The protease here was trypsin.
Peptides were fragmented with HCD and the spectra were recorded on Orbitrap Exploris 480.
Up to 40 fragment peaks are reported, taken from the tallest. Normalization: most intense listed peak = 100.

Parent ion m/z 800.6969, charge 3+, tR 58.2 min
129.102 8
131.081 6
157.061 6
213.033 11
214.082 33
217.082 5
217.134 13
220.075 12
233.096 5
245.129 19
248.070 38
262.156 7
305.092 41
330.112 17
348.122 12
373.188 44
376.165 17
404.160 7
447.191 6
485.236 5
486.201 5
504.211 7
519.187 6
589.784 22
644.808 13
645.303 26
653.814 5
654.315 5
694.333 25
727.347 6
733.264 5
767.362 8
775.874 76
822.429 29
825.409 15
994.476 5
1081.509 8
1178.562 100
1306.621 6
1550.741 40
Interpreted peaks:
ion	m/z
y5	694.33
y6	822.43
y8	994.48
y9	1081.51
y10	1178.56
y10^2	589.78
y11	1306.62
y11^2	653.81
y12^2	727.35
y13	1550.74
y13^2	775.87
y14^2	825.41
b2	248.07
b3	305.09
b4	404.16
b5	519.19
y11-H2O^2	644.81
y11-NH3^2	645.30
y13-NH3^2	767.36
b7-H2O	733.26
a2	220.08
a4	376.17
int DT	217.08
int PF-CO	217.13
int TM	233.10
int PF	245.13
int DTM-H2O	330.11
int DTM	348.12
int PFQ	373.19
int VDTM	447.19
int PSGDK	485.24
y11^2 iso1	654.32
Rank 1: SC(cam)GVDTMVPFQPSGDKPVYC(cam)R
Confidence: secure
Other possibilities: none
Mods: carbamidomethylation on C2 and carbamidomethylation on C20 | Bond coverage: 13 of 20 | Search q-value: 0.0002 | Precursor neutral mass: 2399.069 Da | Cleavage: one end was not made by the enzyme | Residues the ladder does not order: S1-C2, T6-M7, G14-D15, P17-R21